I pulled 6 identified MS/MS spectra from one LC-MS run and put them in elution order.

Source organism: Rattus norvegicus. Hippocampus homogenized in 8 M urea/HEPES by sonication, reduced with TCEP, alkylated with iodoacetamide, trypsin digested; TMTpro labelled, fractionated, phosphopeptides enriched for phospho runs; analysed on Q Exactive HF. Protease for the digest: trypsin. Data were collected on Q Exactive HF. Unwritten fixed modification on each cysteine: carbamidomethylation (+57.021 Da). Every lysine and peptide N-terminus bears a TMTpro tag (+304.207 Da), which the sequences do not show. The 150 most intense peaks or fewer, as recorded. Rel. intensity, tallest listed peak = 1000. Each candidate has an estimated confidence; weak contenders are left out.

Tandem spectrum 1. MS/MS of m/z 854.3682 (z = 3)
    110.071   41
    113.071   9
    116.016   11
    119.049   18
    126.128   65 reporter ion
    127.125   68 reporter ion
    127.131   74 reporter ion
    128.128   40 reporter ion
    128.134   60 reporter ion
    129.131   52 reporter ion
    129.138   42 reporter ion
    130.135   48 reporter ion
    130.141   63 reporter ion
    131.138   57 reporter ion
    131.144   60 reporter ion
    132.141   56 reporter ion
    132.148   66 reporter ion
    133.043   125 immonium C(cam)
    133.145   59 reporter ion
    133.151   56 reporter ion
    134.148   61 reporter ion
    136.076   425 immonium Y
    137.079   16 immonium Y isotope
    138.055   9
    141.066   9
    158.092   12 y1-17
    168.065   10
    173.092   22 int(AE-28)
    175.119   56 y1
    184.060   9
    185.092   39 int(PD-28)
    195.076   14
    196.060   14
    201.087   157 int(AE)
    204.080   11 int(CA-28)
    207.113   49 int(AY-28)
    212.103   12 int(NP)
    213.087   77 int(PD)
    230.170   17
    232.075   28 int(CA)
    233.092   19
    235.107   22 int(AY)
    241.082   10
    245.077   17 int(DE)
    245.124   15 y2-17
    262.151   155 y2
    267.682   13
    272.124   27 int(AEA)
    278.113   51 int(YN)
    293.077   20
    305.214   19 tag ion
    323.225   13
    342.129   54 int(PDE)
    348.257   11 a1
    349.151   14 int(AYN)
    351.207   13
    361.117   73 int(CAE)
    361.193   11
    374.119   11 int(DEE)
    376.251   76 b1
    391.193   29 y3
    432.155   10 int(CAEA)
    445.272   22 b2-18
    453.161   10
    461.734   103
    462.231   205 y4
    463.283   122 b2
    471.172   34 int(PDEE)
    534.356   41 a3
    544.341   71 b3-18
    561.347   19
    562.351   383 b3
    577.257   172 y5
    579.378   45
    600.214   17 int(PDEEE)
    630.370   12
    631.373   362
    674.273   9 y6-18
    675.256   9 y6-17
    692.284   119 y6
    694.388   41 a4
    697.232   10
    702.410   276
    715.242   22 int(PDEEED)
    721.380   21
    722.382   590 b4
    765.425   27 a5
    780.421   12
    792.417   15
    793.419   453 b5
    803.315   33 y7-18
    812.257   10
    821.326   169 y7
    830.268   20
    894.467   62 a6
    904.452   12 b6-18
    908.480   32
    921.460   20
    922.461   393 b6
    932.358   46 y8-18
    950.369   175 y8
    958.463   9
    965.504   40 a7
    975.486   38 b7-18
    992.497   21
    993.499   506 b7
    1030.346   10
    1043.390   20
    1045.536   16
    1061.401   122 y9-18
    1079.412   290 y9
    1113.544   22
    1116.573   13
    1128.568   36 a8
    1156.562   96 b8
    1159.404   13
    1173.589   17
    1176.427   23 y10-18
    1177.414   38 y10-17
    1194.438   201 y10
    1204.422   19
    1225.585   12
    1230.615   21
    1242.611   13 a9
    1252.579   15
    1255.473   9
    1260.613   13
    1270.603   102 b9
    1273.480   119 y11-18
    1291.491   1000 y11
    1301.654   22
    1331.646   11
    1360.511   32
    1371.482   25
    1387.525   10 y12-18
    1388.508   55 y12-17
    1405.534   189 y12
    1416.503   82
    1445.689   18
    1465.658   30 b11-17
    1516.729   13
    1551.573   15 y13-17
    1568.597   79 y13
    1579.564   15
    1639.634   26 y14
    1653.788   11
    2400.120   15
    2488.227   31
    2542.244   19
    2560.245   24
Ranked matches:
1) ASVCAEAYNPDEEEDDAESR 0.99
Chemical formula: C97[13C]7H158N26[15N]2O45S; Calculated mass: 2560.0832 Da; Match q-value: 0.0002; Protein match: cAMP-dependent protein kinase type II-beta regulatory subunit (Prkar2b, P12369)

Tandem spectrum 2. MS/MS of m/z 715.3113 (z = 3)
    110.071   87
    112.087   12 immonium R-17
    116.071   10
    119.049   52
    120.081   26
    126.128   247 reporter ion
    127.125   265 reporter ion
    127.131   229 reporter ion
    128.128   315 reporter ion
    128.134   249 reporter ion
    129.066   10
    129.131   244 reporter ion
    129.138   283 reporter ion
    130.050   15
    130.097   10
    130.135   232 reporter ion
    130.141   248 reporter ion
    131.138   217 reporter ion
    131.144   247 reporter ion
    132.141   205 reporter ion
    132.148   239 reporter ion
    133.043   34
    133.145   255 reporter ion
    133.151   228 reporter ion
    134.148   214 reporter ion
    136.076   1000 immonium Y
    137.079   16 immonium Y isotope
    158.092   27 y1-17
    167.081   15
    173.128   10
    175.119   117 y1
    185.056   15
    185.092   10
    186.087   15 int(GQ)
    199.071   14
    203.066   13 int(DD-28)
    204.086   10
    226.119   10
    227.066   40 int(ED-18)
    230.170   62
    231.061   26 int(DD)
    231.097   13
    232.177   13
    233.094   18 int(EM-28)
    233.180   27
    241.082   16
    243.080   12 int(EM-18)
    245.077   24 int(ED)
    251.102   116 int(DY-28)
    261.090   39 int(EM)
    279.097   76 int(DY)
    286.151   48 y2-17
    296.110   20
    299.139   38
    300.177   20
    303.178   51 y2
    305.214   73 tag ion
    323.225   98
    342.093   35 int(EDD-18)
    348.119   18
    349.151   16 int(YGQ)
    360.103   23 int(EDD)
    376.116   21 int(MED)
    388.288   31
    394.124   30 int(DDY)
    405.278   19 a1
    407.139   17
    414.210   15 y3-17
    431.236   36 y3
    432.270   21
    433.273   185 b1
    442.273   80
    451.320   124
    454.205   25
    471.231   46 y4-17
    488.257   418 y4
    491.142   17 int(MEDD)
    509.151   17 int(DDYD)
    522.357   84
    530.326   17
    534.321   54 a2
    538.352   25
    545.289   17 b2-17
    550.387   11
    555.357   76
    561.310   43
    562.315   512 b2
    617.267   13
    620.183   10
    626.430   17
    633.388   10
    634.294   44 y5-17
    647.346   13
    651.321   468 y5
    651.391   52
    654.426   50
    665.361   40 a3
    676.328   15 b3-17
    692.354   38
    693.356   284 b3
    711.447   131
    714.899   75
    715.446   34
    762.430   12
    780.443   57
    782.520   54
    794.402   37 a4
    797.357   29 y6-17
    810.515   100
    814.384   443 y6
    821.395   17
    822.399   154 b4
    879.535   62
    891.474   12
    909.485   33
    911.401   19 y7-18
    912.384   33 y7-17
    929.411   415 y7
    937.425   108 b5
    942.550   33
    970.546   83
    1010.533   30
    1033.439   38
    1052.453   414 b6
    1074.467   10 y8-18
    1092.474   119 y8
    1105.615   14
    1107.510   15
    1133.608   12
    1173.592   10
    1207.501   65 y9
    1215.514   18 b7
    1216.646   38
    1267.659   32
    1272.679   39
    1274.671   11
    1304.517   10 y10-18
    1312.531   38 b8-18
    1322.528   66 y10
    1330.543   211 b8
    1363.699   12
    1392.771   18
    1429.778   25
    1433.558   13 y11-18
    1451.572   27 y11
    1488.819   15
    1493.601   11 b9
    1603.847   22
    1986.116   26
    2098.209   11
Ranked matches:
1) QEMEDDYDYYGQQR 0.99
Chemical formula: C85[13C]7H131N21[15N]2O34S; Calculated mass: 2142.9125 Da; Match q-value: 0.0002; Protein match: Zinc finger and BTB domain containing 20 (Zbtb20, D4A1U1)
Likely interfering peptide: HLVGVCYTEEEAK/3 at m/z 715.05, with y1 (451.320); y2 (522.357); b2 (555.357); b3 (654.426); b4 (711.447); y4 (780.443); b5 (810.515); y5 (909.485); b6 (970.546); y6 (1010.533); b7 (1133.608); y7 (1173.592); b9 (1363.699)

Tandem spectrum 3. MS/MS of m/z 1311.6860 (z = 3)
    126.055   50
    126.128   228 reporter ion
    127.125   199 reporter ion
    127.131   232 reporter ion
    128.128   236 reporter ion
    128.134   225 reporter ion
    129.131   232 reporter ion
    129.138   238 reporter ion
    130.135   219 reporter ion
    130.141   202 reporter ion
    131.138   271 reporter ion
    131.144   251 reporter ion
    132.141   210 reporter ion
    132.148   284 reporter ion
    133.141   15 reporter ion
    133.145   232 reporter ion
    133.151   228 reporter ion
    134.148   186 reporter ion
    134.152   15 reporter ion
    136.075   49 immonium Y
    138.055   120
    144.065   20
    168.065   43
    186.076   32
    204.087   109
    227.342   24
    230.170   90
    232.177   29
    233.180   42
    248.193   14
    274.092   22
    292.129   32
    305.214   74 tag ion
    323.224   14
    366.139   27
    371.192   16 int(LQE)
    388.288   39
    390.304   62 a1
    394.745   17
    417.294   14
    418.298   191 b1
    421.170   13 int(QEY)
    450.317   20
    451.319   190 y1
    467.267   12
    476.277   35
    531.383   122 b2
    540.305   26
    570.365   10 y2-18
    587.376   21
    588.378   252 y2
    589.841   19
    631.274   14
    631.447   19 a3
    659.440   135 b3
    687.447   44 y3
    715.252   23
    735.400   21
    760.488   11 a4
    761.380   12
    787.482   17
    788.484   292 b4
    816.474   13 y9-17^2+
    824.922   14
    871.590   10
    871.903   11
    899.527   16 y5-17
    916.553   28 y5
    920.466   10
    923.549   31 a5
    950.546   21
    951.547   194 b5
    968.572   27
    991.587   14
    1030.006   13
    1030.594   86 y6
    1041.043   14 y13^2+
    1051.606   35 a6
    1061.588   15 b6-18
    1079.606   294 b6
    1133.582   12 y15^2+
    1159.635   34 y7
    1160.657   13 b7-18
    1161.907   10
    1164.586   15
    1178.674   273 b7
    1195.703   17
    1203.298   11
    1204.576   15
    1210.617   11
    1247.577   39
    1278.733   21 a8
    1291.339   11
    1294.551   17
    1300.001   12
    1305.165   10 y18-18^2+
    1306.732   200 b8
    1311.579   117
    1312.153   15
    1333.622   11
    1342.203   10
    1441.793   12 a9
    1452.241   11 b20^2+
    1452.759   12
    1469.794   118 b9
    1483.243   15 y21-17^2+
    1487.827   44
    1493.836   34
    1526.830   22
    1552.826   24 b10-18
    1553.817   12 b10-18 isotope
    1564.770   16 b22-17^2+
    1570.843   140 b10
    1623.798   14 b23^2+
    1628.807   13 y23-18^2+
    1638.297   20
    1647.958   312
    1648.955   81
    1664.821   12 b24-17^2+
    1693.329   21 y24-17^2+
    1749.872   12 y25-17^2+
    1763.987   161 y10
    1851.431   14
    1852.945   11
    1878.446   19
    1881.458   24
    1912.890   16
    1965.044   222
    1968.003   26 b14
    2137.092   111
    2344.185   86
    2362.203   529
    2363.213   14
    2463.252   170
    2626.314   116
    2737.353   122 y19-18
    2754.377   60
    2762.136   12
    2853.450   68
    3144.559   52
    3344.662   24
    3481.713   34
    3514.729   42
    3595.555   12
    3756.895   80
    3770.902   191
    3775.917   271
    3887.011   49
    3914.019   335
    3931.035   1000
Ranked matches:
1) ILQEYQVQYTPQGDSDDGKENQTVHK 0.98
Chemical formula: C153[13C]21H273N39[15N]6O57; Calculated mass: 3932.0374 Da; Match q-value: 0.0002; Protein match: Glutaminase kidney isoform, mitochondrial (Gls, P13264)

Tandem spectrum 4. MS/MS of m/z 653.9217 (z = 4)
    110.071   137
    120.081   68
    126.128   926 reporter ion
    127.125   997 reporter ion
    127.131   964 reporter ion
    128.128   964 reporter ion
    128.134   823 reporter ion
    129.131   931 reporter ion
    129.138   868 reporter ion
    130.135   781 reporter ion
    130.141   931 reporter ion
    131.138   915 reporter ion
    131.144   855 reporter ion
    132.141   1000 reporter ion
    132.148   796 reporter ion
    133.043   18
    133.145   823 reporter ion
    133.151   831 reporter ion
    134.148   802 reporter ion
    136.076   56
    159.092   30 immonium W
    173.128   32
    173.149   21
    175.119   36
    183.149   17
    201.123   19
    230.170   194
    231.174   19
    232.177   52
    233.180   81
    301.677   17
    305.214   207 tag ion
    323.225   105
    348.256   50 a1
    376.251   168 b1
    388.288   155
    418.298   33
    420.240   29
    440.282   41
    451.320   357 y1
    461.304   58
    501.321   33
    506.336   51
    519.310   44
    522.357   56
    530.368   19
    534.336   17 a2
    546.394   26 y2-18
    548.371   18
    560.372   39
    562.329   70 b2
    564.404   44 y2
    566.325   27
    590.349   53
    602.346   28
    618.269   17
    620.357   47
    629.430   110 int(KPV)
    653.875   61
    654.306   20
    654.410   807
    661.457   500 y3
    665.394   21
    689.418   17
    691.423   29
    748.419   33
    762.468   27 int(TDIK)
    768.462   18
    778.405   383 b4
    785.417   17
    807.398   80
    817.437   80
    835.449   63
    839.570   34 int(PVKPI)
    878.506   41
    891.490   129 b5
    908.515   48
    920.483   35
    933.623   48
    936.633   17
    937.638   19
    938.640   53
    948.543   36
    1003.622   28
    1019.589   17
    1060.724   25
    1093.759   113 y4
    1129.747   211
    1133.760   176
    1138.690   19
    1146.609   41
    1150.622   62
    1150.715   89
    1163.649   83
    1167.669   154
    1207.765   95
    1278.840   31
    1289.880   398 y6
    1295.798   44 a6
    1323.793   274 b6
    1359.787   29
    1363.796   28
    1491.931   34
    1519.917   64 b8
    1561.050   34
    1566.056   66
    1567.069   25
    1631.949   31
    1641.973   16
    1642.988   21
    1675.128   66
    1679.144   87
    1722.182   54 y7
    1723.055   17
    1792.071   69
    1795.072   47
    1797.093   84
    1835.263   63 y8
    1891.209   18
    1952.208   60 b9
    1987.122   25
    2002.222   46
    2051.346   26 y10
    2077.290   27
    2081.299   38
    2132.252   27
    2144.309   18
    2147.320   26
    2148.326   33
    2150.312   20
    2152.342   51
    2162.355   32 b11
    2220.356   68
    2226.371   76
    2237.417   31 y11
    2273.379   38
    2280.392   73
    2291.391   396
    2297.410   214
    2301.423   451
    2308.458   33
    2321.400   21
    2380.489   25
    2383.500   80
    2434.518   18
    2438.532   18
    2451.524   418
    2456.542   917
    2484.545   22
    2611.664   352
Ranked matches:
1) AWTDIKPVKPIK 0.99
Chemical formula: C99[13C]28H210N20[15N]8O28; Calculated mass: 2611.6572 Da; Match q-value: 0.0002; Protein match: Microtubule-associated protein 6 (Map6, Q63560)

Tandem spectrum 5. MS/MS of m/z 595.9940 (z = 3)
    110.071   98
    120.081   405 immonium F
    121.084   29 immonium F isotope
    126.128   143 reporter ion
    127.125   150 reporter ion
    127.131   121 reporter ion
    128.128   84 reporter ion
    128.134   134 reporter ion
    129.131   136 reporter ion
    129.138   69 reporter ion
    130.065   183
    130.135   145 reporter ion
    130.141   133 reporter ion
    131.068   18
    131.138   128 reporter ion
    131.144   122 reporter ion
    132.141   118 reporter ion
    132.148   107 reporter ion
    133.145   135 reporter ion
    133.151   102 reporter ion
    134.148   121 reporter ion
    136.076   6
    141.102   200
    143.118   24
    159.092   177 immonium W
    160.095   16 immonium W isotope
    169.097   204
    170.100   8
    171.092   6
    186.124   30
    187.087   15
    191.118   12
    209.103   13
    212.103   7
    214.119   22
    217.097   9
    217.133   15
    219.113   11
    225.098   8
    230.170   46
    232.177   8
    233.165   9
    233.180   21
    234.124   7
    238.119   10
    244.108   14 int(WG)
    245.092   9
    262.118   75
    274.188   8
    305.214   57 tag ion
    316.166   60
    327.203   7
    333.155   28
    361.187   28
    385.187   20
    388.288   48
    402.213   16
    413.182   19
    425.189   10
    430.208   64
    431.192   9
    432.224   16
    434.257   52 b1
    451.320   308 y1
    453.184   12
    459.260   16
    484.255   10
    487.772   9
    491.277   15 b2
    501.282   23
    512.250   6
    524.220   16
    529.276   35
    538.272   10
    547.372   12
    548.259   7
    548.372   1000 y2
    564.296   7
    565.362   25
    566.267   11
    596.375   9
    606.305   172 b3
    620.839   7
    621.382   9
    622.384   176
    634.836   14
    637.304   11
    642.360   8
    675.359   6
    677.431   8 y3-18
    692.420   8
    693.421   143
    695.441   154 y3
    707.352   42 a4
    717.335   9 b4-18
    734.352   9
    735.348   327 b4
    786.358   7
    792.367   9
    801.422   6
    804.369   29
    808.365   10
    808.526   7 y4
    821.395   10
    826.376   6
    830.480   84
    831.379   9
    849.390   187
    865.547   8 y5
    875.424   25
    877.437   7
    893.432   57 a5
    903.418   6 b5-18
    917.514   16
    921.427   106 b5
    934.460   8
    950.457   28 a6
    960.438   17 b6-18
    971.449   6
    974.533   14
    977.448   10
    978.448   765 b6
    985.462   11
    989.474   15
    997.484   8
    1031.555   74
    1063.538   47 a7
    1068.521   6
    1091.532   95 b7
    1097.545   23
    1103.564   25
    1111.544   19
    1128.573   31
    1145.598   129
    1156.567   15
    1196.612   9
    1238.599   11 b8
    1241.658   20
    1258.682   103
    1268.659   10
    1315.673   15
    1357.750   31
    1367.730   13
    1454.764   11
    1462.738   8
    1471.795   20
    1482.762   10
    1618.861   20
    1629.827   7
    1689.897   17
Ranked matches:
1) EGDEWGIFPK 0.99
Chemical formula: C71[13C]14H126N14[15N]4O23; Calculated mass: 1784.9594 Da; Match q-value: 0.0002

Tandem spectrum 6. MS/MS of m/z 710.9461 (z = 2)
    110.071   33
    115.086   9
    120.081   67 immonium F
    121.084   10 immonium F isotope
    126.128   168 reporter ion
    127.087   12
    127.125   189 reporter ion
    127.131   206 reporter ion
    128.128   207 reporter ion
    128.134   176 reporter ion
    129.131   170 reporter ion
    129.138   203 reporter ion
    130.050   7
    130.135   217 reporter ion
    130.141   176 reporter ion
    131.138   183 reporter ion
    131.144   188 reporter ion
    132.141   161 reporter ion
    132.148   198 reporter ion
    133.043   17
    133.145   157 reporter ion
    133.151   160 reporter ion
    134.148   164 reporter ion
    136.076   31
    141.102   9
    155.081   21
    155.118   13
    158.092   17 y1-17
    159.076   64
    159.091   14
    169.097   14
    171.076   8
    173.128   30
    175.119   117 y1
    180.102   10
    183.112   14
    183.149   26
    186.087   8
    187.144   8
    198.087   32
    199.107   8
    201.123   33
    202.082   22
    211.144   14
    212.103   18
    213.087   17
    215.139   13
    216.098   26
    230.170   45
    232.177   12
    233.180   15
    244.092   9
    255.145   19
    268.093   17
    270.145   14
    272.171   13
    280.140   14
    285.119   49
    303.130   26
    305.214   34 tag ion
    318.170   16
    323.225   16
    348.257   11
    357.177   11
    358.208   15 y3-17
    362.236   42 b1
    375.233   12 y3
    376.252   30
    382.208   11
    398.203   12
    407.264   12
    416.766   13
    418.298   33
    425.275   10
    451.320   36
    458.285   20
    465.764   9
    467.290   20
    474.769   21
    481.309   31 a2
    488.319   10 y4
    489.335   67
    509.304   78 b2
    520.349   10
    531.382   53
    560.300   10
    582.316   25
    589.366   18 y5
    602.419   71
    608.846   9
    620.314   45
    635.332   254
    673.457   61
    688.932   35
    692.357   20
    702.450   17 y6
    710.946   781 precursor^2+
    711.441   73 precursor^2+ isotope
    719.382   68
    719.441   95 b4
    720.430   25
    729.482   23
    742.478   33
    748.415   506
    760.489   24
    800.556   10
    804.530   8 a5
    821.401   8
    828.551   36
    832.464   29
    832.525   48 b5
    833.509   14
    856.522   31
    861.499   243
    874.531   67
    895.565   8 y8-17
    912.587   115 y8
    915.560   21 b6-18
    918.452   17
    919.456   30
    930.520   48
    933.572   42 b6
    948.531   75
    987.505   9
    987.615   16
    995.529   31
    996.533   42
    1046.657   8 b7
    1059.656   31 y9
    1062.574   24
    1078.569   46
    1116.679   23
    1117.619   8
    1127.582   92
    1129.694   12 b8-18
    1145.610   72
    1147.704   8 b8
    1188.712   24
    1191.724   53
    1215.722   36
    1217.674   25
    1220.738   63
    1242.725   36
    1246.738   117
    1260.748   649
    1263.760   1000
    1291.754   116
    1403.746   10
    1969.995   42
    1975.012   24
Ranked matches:
1) GFPLITITVR 0.90
Chemical formula: C61[13C]7H114N14[15N]2O16; Calculated mass: 1419.8774 Da; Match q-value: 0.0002; Protein match: Endoplasmic reticulum aminopeptidase 1 (Erap1, Q9JJ22)